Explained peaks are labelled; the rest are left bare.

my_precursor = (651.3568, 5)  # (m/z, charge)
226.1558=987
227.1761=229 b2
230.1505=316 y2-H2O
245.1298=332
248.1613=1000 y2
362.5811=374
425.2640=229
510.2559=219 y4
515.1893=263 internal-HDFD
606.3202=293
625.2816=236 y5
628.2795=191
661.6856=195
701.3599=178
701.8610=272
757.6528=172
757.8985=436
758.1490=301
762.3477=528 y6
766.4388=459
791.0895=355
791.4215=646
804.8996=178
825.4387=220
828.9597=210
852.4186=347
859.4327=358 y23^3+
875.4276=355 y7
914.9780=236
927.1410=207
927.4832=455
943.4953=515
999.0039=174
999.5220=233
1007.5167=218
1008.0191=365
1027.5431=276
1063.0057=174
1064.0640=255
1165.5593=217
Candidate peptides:
1. ILPKPKPVQKPVSHDGIDEEAVLHDFDTK [probable]
Precursor mass error: +8.8 ppm
Bond coverage: 7 of 28
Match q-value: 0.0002
Protein: Heat shock protein (ddj1, Q54VQ1)
Protein's organism: Dictyostelium discoideum
Neutral mass: 3251.748 Da
Stretches of unproven order: P3-K6, P7-V22, F26-D27, T28-K29

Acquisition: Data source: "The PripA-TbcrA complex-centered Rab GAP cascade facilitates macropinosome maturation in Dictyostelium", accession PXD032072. Source organism: Dictyostelium discoideum. Enzyme used for proteolysis: trypsin. These are HCD spectra acquired on Q Exactive.